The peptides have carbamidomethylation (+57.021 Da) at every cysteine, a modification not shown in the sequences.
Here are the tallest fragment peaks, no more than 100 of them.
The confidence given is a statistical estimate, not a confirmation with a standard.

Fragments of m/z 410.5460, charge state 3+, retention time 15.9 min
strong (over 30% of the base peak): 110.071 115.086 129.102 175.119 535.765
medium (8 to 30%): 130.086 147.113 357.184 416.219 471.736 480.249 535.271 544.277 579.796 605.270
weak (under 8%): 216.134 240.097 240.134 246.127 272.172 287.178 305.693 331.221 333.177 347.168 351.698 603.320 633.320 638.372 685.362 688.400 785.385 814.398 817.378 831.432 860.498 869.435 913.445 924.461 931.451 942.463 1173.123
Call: AAQQEELERR 0.99
Modified residues: none
Monoisotopic mass: 1228.6160 Da
Share of listed intensity explained: 48%
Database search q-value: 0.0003
Organism: Homo sapiens
Stretches of unproven order: L7-E8
Marked peaks:
a2: 115.086
y1: 175.119
y8-17^2: 535.765
y8^2: 544.277
y7^2: 480.249
y9^2: 579.796
y8-18^2: 535.271
y6^2: 416.219
y7-17^2: 471.736
y2: 331.221
y5^2: 351.698
y4^2: 287.178
y5-17: 685.362
y6-17: 814.398
y7-17: 942.463
y6: 831.432

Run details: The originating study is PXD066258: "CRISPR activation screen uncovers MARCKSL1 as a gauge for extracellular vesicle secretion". The biological material was derived from Homo sapiens. Protease for the digest: trypsin. Spectra were acquired by HCD fragmentation.